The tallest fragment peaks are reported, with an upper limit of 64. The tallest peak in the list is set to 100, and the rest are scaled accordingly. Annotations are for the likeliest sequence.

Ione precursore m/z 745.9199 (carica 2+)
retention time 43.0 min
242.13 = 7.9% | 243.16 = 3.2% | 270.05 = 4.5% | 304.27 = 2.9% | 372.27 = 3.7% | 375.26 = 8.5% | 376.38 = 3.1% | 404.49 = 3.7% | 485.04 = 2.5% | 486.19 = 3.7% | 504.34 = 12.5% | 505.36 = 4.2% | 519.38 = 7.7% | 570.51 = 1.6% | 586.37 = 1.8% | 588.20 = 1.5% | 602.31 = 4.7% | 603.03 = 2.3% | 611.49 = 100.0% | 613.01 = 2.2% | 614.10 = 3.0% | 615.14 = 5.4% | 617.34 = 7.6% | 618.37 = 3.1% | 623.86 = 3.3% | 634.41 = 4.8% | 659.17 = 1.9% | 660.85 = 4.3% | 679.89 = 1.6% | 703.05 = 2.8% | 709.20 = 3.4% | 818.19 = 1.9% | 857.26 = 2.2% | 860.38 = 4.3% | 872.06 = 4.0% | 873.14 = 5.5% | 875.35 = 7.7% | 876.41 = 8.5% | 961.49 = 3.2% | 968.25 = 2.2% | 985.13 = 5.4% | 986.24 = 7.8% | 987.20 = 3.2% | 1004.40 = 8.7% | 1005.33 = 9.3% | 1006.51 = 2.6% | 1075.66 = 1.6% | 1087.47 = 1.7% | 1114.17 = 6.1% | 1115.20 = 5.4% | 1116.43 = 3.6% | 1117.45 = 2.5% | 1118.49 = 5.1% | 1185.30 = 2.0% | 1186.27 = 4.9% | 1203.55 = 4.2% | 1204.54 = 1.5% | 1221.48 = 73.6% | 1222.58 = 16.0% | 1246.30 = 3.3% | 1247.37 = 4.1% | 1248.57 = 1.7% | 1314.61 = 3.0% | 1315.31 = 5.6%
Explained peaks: 519.38 y4, 634.41 y5, 860.38 y7, 961.49 y8, 1221.48 y10, 611.49 y10++, 660.85 y11++, 270.05 b2, 1087.47 b9, 617.34 y5-NH3, 1203.55 y10-H2O, 242.13 a2, 618.37 y5-NH3 isotope, 1222.58 y10 isotope
Hits: {"(+57.02)-LVPYTLLDDRTK": 0.85, "another sequence or form": 0.15}
Molecular formula: C67H111N17O21
Matched intensity: 54%
From protein: Ryanodine receptor 2 (Ryr2, E9Q401)
Location: 1032-1043
Organism: Mus musculus
Order taken from the database: P3-Y4, R10-K12

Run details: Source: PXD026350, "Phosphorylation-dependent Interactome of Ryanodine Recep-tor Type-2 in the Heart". The specimen is from Mus musculus. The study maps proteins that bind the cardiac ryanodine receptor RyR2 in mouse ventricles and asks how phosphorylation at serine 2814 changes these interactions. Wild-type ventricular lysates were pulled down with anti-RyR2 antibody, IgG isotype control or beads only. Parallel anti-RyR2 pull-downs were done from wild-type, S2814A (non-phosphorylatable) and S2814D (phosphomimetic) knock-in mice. Sample conditions: material: heart ventricle lysate. The proteins had been digested by trypsin. Spectra were recorded on LTQ Orbitrap Discovery using CID fragmentation. Fragment masses are of low resolution, good to about 0.5 m/z.